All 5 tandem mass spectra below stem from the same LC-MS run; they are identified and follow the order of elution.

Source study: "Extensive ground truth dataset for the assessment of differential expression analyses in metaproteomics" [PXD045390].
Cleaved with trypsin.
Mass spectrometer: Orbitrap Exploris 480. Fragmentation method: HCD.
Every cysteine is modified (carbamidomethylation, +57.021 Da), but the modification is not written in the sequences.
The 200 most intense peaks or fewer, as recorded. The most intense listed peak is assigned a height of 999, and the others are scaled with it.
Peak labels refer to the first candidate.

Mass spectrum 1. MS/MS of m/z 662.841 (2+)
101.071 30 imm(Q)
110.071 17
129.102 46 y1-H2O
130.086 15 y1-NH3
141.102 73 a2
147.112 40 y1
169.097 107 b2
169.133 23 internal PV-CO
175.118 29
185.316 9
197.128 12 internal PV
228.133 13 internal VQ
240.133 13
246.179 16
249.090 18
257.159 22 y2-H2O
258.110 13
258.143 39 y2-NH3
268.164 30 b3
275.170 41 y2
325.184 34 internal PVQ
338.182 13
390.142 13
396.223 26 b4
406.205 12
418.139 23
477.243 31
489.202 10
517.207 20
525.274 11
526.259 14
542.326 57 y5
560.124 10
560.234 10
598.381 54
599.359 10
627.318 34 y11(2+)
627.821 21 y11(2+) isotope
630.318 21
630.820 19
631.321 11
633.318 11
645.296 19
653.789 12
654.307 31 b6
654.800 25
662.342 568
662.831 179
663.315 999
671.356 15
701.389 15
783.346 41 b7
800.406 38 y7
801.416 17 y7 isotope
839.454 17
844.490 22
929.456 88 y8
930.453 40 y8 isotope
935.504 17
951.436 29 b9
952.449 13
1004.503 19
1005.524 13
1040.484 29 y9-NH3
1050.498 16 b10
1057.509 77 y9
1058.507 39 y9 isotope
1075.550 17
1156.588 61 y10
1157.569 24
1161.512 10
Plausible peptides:
1. APVQEEEPAVQK 99%
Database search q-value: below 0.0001 | Precursor neutral mass: 1323.667 Da

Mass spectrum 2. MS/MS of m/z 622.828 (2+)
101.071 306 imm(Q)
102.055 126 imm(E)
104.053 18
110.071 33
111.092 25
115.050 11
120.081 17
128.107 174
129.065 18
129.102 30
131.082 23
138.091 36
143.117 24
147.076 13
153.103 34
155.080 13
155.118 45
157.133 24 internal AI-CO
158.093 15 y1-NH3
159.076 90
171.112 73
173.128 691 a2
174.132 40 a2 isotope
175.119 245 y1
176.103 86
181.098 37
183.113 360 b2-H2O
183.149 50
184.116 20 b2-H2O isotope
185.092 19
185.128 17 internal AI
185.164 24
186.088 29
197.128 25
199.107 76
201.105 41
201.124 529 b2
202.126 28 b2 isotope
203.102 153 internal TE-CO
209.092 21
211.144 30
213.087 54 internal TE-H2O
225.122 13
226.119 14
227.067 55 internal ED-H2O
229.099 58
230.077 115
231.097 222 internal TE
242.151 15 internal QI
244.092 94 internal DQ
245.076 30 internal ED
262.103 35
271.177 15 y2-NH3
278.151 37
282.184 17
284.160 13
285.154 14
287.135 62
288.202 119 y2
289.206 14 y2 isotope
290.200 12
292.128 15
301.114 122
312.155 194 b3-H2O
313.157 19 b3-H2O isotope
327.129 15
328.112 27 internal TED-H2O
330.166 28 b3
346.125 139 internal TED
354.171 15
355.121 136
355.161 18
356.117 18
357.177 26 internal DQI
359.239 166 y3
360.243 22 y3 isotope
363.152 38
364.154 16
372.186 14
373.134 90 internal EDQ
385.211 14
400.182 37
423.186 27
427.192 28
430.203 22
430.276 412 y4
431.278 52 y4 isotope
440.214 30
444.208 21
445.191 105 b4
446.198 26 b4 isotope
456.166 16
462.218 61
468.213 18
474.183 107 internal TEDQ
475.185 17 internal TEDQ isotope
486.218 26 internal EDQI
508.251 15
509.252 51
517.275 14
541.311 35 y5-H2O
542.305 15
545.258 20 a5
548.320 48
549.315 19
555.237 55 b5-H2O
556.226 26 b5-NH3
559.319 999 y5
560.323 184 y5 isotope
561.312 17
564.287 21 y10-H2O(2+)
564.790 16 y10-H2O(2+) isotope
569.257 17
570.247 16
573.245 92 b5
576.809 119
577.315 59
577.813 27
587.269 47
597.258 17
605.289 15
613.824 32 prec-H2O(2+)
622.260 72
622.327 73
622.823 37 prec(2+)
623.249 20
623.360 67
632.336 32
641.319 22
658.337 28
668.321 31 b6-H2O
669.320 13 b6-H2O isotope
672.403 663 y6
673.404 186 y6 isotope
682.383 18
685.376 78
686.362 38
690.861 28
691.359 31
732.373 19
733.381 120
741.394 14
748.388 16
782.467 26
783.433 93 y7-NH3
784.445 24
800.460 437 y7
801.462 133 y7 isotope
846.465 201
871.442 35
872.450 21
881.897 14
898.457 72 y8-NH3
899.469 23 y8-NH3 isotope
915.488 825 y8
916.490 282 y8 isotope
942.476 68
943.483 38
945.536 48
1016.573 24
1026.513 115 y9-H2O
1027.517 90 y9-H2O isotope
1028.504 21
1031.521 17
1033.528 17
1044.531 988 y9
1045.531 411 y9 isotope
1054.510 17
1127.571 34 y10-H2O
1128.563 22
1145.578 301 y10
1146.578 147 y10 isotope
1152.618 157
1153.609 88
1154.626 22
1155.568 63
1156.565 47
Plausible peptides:
1. VTEDQIEAAIR 99%
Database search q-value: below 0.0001 | Precursor neutral mass: 1243.641 Da
Probable second peptide in the scan: DNAVLTADSIAR/2 at m/z 623.33, with 230.077: b2; 301.114: b3; 400.182: b4; 632.336: y6; 733.381: y7; 846.465: y8; 945.536: y9; 1016.573: y10

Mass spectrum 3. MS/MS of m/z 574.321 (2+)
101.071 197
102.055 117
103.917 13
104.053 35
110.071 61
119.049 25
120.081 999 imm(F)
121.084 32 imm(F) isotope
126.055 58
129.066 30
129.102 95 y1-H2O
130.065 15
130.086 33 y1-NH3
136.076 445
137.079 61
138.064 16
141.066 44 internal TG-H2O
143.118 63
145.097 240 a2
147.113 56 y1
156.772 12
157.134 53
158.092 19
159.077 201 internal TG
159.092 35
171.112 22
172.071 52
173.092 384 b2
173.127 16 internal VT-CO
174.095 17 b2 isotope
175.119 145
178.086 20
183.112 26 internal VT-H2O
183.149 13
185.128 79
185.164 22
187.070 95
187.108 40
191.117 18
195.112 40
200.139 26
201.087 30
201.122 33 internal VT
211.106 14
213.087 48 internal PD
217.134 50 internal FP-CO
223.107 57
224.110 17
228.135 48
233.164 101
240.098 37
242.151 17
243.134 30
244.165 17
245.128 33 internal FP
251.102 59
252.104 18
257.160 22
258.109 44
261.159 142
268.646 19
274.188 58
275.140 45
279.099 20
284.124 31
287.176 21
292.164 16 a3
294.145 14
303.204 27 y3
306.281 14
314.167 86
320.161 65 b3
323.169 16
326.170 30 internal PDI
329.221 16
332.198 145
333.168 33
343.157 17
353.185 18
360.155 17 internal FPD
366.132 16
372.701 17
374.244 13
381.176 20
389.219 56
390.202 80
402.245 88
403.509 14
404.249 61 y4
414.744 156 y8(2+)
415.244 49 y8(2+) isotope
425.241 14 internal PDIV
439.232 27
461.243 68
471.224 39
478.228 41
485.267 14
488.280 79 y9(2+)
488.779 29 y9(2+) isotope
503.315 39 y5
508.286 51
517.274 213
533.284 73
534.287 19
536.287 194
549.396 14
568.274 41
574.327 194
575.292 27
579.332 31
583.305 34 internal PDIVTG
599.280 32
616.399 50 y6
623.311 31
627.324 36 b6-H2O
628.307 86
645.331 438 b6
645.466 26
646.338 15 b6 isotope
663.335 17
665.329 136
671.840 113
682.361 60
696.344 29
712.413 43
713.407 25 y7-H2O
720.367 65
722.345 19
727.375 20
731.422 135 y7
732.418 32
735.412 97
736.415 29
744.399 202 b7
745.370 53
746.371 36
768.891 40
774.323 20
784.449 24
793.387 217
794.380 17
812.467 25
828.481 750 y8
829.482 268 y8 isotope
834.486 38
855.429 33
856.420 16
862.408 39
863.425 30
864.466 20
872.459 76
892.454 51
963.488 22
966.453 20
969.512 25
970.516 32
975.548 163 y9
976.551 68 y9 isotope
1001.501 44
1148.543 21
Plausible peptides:
1. TAFPDIVTGVK 99%
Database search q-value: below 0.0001 | Precursor neutral mass: 1146.627 Da
Probable second peptide in the scan: DAPPPPFEQVQDQVR/3 at m/z 574.95, with 175.119: y1; 187.070: b2; 274.188: y2; 284.124: b3; 381.176: b4; 402.245: y3; 478.228: b5; 517.274: y4; 722.345: b7; 872.459: y7; 1001.501: y8

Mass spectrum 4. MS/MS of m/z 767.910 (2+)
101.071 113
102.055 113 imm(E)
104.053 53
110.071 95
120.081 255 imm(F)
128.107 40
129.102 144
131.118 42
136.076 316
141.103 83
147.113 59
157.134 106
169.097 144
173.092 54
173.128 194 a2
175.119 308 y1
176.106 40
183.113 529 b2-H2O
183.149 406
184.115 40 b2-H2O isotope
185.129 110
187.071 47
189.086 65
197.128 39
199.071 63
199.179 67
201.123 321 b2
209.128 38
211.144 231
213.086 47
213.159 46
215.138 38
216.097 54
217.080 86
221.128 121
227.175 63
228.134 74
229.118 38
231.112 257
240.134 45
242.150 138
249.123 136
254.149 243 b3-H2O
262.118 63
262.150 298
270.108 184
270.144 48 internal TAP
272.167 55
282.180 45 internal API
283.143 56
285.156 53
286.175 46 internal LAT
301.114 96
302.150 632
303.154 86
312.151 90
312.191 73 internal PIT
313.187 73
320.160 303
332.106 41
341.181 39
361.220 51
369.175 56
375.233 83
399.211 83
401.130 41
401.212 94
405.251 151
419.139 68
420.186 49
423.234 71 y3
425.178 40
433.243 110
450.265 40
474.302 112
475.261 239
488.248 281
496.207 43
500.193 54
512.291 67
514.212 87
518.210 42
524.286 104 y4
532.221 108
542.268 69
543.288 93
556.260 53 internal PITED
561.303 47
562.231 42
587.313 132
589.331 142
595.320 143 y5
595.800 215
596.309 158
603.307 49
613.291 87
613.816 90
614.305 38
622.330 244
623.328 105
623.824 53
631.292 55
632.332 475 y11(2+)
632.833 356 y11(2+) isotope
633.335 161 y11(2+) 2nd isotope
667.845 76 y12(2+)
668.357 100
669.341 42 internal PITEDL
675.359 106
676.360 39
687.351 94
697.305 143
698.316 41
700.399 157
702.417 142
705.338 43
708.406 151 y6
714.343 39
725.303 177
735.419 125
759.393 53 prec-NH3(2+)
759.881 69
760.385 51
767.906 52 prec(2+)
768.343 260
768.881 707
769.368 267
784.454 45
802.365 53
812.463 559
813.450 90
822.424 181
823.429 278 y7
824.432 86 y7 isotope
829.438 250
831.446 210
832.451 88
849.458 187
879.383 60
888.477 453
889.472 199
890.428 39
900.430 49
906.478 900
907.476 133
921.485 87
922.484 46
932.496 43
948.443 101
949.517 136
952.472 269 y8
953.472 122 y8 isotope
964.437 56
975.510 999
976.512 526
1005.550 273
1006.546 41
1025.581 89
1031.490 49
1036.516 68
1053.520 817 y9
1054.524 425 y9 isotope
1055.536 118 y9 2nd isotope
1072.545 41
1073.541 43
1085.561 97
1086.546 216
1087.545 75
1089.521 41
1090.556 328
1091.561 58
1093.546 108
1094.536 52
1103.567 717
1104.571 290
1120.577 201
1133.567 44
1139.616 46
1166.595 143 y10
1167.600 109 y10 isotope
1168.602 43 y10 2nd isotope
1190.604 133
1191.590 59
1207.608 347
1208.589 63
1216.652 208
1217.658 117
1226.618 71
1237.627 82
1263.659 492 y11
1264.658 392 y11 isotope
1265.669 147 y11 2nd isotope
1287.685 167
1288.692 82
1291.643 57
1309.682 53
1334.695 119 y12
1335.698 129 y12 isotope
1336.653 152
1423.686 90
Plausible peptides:
1. VTAPITEDLATTFR 99%
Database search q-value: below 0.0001 | Precursor neutral mass: 1533.805 Da
Probable second peptide in the scan: FTALQSGEIDVLSR/2 at m/z 768.41, with 249.123: b2; 262.150: y2; 320.160: b3; 375.233: y3; 433.243: b4; 474.302: y4; 561.303: b5; 589.331: y5; 702.417: y6; 888.477: y8; 975.510: y9; 1103.567: y10; 1216.652: y11; 1287.685: y12

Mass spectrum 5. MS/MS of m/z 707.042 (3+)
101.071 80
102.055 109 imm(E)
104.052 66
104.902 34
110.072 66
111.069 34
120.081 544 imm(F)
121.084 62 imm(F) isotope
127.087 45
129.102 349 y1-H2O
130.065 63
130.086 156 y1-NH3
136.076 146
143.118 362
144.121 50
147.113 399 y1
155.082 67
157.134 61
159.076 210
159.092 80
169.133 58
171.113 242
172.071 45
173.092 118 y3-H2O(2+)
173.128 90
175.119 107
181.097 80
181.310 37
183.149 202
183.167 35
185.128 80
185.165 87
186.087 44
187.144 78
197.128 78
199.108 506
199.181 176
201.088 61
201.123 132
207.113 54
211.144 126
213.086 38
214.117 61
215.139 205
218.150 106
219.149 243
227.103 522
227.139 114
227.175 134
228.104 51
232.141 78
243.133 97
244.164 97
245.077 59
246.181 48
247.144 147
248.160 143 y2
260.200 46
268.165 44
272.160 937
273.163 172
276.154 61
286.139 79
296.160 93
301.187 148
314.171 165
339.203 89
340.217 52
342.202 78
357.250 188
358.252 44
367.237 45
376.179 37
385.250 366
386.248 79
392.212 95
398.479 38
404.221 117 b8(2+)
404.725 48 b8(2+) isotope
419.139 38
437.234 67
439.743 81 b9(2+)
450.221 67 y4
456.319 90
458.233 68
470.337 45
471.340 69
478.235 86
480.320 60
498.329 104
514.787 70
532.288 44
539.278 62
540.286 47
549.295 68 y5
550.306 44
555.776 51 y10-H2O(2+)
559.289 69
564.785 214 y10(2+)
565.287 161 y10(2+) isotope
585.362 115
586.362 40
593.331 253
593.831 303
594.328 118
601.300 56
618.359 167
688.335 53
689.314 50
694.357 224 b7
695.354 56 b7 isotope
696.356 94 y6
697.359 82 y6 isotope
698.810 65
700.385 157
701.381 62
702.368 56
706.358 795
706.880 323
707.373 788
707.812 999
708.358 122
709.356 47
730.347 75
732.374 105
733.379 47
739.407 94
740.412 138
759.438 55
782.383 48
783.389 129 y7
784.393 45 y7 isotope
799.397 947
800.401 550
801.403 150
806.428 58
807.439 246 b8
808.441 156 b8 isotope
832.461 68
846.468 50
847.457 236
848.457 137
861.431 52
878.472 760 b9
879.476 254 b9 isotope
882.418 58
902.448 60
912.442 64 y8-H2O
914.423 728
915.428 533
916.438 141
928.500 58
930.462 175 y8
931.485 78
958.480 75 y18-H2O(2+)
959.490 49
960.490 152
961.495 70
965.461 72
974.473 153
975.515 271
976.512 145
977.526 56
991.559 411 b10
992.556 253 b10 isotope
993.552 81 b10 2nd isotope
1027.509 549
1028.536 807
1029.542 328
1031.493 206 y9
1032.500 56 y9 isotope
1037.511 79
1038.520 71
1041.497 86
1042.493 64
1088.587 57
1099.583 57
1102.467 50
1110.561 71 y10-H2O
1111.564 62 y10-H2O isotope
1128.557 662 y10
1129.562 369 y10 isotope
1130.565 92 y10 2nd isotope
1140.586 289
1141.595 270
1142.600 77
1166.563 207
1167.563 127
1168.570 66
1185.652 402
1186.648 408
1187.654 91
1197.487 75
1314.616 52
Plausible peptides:
1. KGPAPENLAIPTFSFVSDTK 99%
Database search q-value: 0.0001 | Precursor neutral mass: 2118.104 Da
Probable second peptide in the scan: TGLLLDPYFSGTK/2 at m/z 706.38, with 159.076: b2; 272.160: b3; 392.212: y4; 498.329: b5; 799.397: y7; 914.423: y8; 1027.509: y9